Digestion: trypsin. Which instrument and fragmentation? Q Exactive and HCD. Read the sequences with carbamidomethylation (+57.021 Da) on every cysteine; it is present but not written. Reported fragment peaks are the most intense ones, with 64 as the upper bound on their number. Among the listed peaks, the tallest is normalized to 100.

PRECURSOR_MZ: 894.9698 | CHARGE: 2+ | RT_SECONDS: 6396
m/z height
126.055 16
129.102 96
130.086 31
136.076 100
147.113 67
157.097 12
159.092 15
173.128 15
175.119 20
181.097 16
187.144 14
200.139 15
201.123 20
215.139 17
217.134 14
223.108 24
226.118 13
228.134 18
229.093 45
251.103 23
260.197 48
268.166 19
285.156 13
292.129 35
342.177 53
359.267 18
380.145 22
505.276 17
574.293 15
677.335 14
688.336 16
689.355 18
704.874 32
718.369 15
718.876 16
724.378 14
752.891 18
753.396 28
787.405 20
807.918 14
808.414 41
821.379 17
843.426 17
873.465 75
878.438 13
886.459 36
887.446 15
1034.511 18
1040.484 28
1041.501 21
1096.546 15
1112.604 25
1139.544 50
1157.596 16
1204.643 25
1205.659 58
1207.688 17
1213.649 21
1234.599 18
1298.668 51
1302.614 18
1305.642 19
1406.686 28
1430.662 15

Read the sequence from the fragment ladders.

With a charge of 2+, the precursor at m/z 894.9698 amounts to 1787.925 Da as a neutral molecule.

From a start of water plus a proton (19.018), the y ions read from the C-terminal end:
y1 147.113: +128.095 = K
y2 260.197: +113.084 = L/I
y3 359.267: +99.070 = V
y 1112.604: +753.337 = residues not identified by this step
y 1213.649: +101.045 = T
Gap from the last y ion to MH+: 575.28 = residues not identified by this step

b ladder from the N-terminus, baseline proton = 1.007:
b 157.097: +156.090 = a gap, perhaps R, or G + V
b 285.156: +128.059 = Q
b 342.177: +57.021 = G
b 677.335: +335.158 = residues not identified by this step
b 1040.484: +363.149 = residues not identified by this step
b 1139.544: +99.060 = V
b 1302.614: +163.070 = Y
b 1430.662: +128.048 = Q
From: last b ion; to: whole peptide (MH+ - H2O); difference: 340.26 = residues not identified by this step

Given the precursor mass, the b ion at 342.177 and the y ion at 1213.649 break bonds that are 234.11 apart: a gap, perhaps A + Y, or F + S, or H + P

Combined: [gap 156.090]QG[gap 234.11]T[gap 363.149]VYQVLK. These steps give only the mass of each gap. Mass does not tell L from I, so L stands for either.

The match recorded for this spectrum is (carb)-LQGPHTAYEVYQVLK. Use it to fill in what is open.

(carb)-L weighs 156.090, for the gap of 156.090.
PH weighs 234.112, for the gap of 234.11.
AYE weighs 363.143, for the gap of 363.149.
Whole peptide: calculated 1787.921 Da, measured 1787.925.

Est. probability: 85%
Labelled peaks:
129.102  a1
130.086  y1-NH3
136.076  imm. Y
147.113  y1
157.097  b1
200.139  int QV-CO
228.134  int QV
260.197  y2
285.156  b2
292.129  int YQ
342.177  b3
359.267  y3
677.335  b6
724.378  y12 2+
752.891  y13 2+
753.396  y13 2+ M+1
807.918  y14-H2O 2+
808.414  y14-NH3 2+
886.459  parent-NH3 2+
1040.484  b9
1112.604  y9
1139.544  b10
1213.649  y10
1302.614  b11
1430.662  b12